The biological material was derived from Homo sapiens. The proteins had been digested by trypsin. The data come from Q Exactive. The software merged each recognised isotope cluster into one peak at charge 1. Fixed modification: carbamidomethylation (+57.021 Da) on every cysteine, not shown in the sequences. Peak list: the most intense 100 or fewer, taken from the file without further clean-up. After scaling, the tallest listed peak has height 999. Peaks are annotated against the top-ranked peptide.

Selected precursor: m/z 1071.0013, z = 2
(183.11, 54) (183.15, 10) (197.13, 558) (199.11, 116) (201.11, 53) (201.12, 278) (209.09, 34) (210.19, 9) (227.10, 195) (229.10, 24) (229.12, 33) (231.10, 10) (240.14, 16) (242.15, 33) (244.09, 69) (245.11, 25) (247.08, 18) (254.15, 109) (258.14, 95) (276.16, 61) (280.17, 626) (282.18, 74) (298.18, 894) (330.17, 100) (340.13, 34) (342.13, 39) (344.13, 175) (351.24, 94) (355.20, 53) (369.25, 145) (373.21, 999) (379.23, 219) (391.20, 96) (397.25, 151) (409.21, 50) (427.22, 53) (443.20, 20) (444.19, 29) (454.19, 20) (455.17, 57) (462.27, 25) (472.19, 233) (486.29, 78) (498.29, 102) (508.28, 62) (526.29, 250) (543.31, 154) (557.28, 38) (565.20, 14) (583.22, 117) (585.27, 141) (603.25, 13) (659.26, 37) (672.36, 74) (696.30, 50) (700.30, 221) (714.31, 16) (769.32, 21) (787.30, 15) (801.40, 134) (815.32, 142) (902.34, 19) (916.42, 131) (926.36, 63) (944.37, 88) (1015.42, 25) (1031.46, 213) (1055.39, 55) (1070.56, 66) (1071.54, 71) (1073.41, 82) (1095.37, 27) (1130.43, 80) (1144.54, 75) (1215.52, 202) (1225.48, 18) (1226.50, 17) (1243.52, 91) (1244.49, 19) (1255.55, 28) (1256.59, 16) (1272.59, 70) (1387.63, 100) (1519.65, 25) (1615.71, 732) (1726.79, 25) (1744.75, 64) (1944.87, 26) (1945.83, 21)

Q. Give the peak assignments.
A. y2 276.16, y3 373.21, y4 486.29, y5 543.31, y6 672.36, y7 801.40, y8 916.42, y9 1031.46, y10 1144.54, y11 1272.59, y12 1387.63, y14 1615.71, y15 1744.75, y17 1944.87, b2 197.13, b3 298.18, b4 397.25, b5 526.29, y2-H2O 258.14, y3-H2O 355.20, y11-NH3 1255.55, b3-H2O 280.17, b4-H2O 379.23, b5-H2O 508.28, a4 369.25, a5 498.29, internal-VT-H2O 183.11, internal-EP-CO 199.11, internal-PM-CO 201.11, internal-VT 201.12, internal-EP-H2O 209.09, internal-EP 227.10, internal-PM 229.10, internal-VE 229.12, internal-QL 242.15, internal-DQ 244.09, internal-MD 247.08, internal-TVE 330.17, internal-PMD 344.13, internal-TVEP 427.22, internal-PMDQ 472.19, internal-PMDQL 585.27, internal-PMDQLD 700.30

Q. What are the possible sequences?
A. PVTVEPMDQLDDEEGLPEK [very strong]

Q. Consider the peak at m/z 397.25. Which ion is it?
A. The peak at m/z 397.25 is assigned to b4, which represents the first 4 residues (PVTV), charge 1+.

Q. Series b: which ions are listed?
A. b2, b3, b4 and b5.

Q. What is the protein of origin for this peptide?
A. Non-POU domain-containing octamer-binding protein (NONO, Q15233), residues 221 to 239.

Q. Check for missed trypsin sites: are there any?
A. There are none.